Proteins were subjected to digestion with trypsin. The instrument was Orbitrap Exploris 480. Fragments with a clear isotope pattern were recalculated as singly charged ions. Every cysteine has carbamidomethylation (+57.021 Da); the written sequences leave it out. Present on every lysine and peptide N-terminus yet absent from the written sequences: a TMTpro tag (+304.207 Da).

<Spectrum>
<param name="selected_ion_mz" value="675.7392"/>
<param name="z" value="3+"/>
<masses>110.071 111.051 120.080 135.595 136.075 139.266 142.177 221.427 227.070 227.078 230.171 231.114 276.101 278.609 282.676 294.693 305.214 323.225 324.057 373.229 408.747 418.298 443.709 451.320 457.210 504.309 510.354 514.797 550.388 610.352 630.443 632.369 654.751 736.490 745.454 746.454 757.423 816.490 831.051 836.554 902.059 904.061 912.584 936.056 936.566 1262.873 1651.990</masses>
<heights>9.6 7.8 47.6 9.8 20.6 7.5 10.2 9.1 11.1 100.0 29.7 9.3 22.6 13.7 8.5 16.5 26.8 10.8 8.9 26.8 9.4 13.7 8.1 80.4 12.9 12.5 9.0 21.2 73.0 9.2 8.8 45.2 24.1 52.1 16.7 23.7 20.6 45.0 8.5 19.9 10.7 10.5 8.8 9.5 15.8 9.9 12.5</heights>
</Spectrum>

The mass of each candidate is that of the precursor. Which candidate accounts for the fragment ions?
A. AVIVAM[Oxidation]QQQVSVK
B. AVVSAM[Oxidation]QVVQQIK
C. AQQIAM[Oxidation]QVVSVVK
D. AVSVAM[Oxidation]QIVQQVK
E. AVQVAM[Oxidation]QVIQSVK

Candidate C. The b and y ions that match come to 3 for A, 1 for B, 7 for C, 2 for D and 2 for E.

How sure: 99%
Peak identities: 305.214 (intact tag), 451.320 (y1), 504.309 (b2), 550.388 (y2), 632.369 (b3), 736.490 (y4), 745.454 (b4), 816.490 (b5)